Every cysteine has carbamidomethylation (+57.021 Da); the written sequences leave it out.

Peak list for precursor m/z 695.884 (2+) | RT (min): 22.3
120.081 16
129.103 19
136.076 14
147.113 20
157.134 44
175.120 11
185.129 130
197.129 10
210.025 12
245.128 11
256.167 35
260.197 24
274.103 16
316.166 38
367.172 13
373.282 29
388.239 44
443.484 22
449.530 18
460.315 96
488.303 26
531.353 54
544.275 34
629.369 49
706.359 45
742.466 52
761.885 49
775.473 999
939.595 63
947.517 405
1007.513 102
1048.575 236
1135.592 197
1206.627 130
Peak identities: 775.473 is y7; 947.517 is y9; 1048.575 is y10; 1135.592 is y11; 1206.627 is y12; 185.129 is b2; 460.315 is y4; 531.353 is y5; 629.369 is int PFASLL; 388.239 is y7++; 157.134 is a2; 316.166 is int PFA; 256.167 is b3; 373.282 is y3; 260.197 is y2; 147.113 is y1; 129.103 is y1-H2O; 274.103 is int TGD; 120.081 is Imm-F; 245.128 is int PF
ID: LAASTGDPFASLLK [very strong, 99%]
Calculated monoisotopic mass: 1389.7504 Da
Share of listed intensity explained: 85%
Protein match: glutamine--tRNA ligase (BN1205_007070, B6KTZ0)
Taxon: Toxoplasma gondii
Order not fixed by the main ion series: L1-A2, G6-D7, P8-F9

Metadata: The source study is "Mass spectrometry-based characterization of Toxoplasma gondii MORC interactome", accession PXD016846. Species listed for the study: Toxoplasma gondii RH and Toxoplasma gondii PRU. Sample details: genotype: HA-Flag-tagged MORC, ku80 knockout; material: parasite cell extract, affinity purified eluate gel band; treatment: anti-FLAG pull-down of MORC. Digestion: trypsin.